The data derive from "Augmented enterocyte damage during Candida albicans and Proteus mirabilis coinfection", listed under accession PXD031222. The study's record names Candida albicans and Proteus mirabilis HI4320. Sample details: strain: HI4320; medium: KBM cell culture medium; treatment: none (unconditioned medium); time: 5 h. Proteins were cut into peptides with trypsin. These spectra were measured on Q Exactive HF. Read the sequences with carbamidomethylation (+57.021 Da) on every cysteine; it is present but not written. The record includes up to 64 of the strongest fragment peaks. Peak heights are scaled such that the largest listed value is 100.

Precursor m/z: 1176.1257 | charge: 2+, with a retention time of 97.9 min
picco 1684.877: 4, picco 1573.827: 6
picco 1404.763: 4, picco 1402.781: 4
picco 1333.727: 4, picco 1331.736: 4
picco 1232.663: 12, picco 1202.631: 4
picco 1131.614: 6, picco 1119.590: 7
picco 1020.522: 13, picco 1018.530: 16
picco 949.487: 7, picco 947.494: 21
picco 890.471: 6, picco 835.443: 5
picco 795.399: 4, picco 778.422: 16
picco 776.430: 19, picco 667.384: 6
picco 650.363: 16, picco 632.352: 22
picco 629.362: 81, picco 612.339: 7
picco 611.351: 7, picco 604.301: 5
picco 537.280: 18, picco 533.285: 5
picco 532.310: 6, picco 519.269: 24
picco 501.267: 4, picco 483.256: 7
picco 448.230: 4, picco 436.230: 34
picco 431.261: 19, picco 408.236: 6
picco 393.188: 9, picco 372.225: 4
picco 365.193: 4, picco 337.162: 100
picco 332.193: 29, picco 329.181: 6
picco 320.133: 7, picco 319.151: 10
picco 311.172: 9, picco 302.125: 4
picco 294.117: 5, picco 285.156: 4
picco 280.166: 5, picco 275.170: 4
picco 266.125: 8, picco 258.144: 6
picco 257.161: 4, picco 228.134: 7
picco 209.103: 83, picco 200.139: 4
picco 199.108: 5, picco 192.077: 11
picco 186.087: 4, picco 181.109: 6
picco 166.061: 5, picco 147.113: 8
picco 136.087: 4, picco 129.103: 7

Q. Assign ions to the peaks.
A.
mz,ion
147.11,y1
275.17,y2
332.19,y3
431.26,y4
532.31,y5
629.36,y6
776.43,y7
890.47,y8
947.49,y9
1018.53,y10
1131.61,y11
1232.66,y12
1331.74,y13
1402.78,y14
1573.83,y16
209.10,b2
337.16,b3
436.23,b4
537.28,b5
650.36,b6
778.42,b7
835.44,b8
949.49,b9
1020.52,b10
1119.59,b11
1333.73,b13
1404.76,b14
129.10,y1-H2O
257.16,y2-H2O
258.14,y2-NH3
611.35,y6-H2O
612.34,y6-NH3
1684.88,y17-NH3
319.15,b3-H2O
320.13,b3-NH3
519.27,b5-H2O
632.35,b6-H2O
1202.63,b12-H2O
181.11,a2
408.24,a4
186.09,int(QG)
199.11,int(PT)
200.14,int(QV-CO)
228.13,int(QV)
266.13,int(HQ)
285.16,int(NAV)
311.17,int(QVT-H2O)
329.18,int(QVT)
365.19,int(HQV)
483.26,int(PTVGQ)

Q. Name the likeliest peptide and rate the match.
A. AHQVTLQGNAVTLAGNFPTVGQK (99%)

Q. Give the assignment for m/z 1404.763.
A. Peak at m/z 1404.763, assigned b14: the first 14 residues (AHQVTLQGNAVTLA), charge 1+.

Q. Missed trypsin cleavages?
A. No.

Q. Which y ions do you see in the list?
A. y1, y2, y3, y4, y5, y6, y7, y8, y9, y10, y11, y12, y13, y14 and y16.

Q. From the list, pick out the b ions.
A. b2, b3, b4, b5, b6, b7, b8, b9, b10, b11, b13 and b14.